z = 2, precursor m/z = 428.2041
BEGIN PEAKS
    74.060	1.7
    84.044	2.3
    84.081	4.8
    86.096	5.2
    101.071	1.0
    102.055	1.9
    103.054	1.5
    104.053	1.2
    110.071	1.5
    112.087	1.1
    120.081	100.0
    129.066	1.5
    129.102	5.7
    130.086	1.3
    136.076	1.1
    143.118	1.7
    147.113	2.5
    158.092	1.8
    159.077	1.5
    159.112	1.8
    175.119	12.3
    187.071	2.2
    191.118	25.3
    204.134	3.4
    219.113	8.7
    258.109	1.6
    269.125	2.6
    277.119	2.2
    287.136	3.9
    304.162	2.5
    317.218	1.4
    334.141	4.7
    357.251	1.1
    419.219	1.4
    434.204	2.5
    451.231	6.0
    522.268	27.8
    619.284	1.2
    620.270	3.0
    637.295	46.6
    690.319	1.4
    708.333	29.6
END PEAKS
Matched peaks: y1 +R at 175.119 | y2 +E at 304.162 | y3 +F at 451.231 | y4 +A at 522.268 | y5 +D at 637.295 | y6 +A at 708.333 | b2 +FA at 219.113 | b3 +D at 334.141 | y1-NH3 at 158.092 | y2-NH3 at 287.136 | y3-NH3 at 434.204 | y5-H2O at 619.284 | y5-NH3 at 620.270 | y6-H2O at 690.319 | a2 at 191.118 | internal AD-CO at 159.077 | internal AD at 187.071 | internal ADA at 258.109 | internal FE at 277.119 | immonium E-H2O at 84.044 | immonium E at 102.055 | immonium R-NH3 at 112.087 | immonium F at 120.081
Assignment: FADAFER (0.99)
Modifications: none | Precursor mass error: +1.6 ppm | Matched intensity: 87% | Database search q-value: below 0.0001 | From protein: Lipase (TGME49_262400, S8F4M1) | Position in protein: 559-565 | Species: Toxoplasma gondii | Precursor neutral mass: 854.394 Da | Order taken from the database: none

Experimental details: Taxonomy: Toxoplasma gondii ME49. Sample details: strain: ME49; extract: in-gel tryptic digest. For digestion, trypsin was used. Instrument | Orbitrap Eclipse.